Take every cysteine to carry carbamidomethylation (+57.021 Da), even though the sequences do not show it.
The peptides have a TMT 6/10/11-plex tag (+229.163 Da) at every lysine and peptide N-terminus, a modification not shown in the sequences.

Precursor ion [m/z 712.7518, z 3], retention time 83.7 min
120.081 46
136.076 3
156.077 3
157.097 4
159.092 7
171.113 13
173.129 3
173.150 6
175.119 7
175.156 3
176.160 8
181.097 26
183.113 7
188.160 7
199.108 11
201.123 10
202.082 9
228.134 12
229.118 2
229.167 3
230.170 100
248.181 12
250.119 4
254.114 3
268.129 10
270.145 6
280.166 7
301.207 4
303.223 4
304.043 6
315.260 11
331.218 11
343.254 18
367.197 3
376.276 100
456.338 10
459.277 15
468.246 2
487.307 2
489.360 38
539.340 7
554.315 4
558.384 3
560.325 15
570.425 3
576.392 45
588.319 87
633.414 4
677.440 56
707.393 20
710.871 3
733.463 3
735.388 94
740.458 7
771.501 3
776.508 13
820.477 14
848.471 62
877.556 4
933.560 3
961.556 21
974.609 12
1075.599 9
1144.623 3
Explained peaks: 376.276: y1 +K | 489.360: y2 +I | 576.392: y3 +S | 677.440: y4 +T | 776.508: y5 +V | 877.556: y6 +T | 974.609: y7 +P | 331.218: b1 +T | 459.277: b2 +Q | 588.319: b3 +E | 735.388: b4 +F | 848.471: b5 +I | 961.556: b6 +L | 1075.599: b7 +N | 558.384: y3-H2O | 1144.623: b8-H2O | 303.223: a1 | 560.325: a3 | 707.393: a4 | 820.477: a5 | 933.560: a6 | 171.113: internal-PT-CO | 173.129: internal-TV-CO | 181.097: internal-PT-H2O | 183.113: internal-TV-H2O | 199.108: internal-PT | 201.123: internal-TV | 202.082: internal-NS | 228.134: internal-LN | 120.081: immonium F | 230.170: cleaved tag
Putative IDs: {"TQEFILNSPTVTSIK": 0.99}
Modified residues: only the fixed ones | Elemental formula: C91[13C]8H164N20[15N]2O29 | Monoisotopic mass: 2135.2244 Da | Share of listed intensity explained: 82% | Cleavages seen: 14 of 14 | Residues the ladder does not order: none

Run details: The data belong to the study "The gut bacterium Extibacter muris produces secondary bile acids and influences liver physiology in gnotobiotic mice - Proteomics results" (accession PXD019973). In terms of species, the sample is from Mus musculus. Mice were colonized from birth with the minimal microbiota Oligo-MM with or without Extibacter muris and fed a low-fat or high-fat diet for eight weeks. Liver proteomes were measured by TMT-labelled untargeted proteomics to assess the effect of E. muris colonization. Recorded for this sample: material: liver. The proteins underwent trypsin digestion. For these measurements the instrument was Q Exactive HF.